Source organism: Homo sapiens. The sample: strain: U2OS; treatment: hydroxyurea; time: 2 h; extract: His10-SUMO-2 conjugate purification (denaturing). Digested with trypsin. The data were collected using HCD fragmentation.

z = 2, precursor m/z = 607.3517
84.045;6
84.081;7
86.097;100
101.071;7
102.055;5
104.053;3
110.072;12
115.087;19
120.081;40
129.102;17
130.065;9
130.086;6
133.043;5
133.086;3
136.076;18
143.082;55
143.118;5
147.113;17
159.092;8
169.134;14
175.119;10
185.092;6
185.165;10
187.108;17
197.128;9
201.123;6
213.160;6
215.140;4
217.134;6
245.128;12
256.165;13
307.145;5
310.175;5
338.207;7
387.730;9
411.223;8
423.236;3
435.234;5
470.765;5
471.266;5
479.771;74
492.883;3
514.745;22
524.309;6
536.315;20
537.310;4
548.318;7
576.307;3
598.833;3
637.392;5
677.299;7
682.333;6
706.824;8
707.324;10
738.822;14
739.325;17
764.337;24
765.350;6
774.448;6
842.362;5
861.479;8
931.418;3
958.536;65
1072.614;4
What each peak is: 147.11 [y_1 +K], 310.18 [y_2 +Y], 411.22 [y_3 +T], 524.31 [y_4 +I], 637.39 [y_5 +L], 774.45 [y_6 +H], 387.73 [y_6 2+], 861.48 [y_7 +S], 958.54 [y_8 +P], 479.77 [y_8 2+], 536.32 [y_9 2+ +L], 143.08 [b_1 +(+43.01)-V], 256.17 [b_2 +L], 129.10 [y_1-H2O], 130.09 [y_1-NH3], 470.77 [y_8-H2O 2+], 115.09 [a_1], 598.83 [precursor-NH3 2+], 185.09 [int(PS)], 197.13 [int(IT-H2O)], 215.14 [int(IT)], 435.23 [int(LPSH)], 548.32 [int(PSHLI)], 84.08 [K-NH3 immonium], 86.10 [L/I immonium], 110.07 [H immonium], 136.08 [Y immonium], 471.27 [y_8-H2O 2+ iso1]
Possible peptides:
1. (+43.01)-VLPSHLITYK - 99%
Formula: C57H92N14O15
Precursor mass error: +1.8 ppm
Matched intensity: 62%
From protein: Ankyrin repeat domain-containing protein SOWAHC (SOWAHC, Q53LP3)
Protein positions: 418-427
Taxon: Homo sapiens
Neutral mass: 1212.689 Da